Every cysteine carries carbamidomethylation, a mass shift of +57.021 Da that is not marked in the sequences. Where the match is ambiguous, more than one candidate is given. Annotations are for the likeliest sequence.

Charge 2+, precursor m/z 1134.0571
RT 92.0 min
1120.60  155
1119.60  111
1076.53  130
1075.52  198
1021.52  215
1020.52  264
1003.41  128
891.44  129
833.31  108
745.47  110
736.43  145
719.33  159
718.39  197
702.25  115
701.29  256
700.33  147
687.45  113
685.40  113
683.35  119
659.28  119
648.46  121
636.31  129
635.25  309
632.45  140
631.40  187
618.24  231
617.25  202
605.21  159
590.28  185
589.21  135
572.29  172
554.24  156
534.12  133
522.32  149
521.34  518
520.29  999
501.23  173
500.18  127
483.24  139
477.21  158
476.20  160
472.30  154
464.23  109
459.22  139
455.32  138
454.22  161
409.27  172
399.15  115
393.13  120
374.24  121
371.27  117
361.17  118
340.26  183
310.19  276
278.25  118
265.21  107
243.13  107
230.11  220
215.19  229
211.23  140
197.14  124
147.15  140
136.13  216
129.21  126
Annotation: imm(Y) (136.13), y1 (147.15), a2 (215.19), b2 (243.13), y2 (310.19), b3-H2O (340.26), b4-H2O (454.22), b4 (472.30), y4 (520.29), b5-H2O (617.25), b5-NH3 (618.24), y5-NH3 (631.40), b5 (635.25), b5 iso1 (636.31), y5 (648.46), b6-H2O (718.39), b6 (736.43), y6-NH3 (745.47), y7 (891.44), y8 (1020.52), y8 iso1 (1021.52), y9 (1119.60)
Potential peptides:
  ELDNYTLADLVEENQPLYK [0.99]
Formula: C101H155N23O36
Mass error: -0.4 ppm
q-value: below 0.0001
Order not fixed by the main ion series: E1-L2, D3-N4, L7-L10, E13-N14, P16-L17

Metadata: The origin of the sample is Salmonella phage SPN3US. Sample conditions: material: cells; medium: M9CA medium with glucose. Digestion of the proteins employed trypsin. Tandem mass spectra were obtained on Orbitrap Fusion Lumos. Fragment tolerance: 0.5 m/z.